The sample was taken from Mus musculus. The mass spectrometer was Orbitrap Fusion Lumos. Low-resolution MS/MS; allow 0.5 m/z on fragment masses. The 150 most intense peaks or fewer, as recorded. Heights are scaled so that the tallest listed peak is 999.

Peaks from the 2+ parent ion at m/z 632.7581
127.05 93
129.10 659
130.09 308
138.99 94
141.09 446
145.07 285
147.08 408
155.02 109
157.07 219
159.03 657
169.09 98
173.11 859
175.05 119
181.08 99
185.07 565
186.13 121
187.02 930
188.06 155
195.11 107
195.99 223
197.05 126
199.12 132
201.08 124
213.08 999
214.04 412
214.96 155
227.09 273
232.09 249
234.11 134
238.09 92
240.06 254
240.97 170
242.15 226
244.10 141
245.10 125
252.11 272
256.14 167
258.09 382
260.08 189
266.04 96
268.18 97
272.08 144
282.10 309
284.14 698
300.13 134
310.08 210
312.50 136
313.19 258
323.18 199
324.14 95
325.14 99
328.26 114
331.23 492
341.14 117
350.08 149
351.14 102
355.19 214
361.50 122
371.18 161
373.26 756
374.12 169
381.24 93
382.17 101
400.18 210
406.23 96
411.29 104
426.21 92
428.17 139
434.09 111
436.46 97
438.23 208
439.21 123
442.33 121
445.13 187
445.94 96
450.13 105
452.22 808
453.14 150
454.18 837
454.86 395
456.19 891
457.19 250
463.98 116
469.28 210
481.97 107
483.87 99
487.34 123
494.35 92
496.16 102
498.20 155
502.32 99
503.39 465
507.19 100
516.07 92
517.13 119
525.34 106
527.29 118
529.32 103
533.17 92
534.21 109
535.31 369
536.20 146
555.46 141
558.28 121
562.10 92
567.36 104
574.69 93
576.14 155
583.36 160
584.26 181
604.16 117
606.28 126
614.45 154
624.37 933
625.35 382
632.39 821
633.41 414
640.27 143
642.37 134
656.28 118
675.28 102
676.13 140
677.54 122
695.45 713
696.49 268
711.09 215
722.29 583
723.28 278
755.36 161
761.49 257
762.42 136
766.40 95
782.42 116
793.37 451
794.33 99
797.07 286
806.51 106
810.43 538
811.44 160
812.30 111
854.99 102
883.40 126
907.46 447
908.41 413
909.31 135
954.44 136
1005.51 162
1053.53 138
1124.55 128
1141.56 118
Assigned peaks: y4-H3PO4+ 456.19, b2+ 173.11, y3+ 373.26, y7-H3PO4+ 695.45, y1-H2O+ 129.10, y6+ 722.29, y8-H3PO4+ 810.43, y9++ 503.39, y7+ 793.37, y9-H3PO4+ 907.46, y8+ 908.41, y1+ 147.08, y8++ 454.86, a2+ 145.07, y6+ 13C 723.28, y7-H3PO4+ 13C 696.49, y4-H3PO4+ 13C 457.19, a3+ 232.09, b3-H2O+ 242.15, y3-H2O+ 355.19, b3+ 260.08, y3+ 13C 374.12, y9+ 1005.51, y8-H3PO4+ 13C 811.44, b7+ 640.27, y8+ 13C 909.31, y5-H3PO4+ 527.29, b2-H2O+ 155.02
Leading candidate: DGSPDAPAT(ph)PEK
ID confidence: confident, 99%
Mods: phosphorylation on T9
Elemental formula: C49H78N13O24P
Calculated monoisotopic mass: 1263.5020 Da
Error: -0.3 ppm
Explained intensity: 30%
Taxon: Mus musculus
Order taken from the database: D1-G2, A8-T9, P10-E11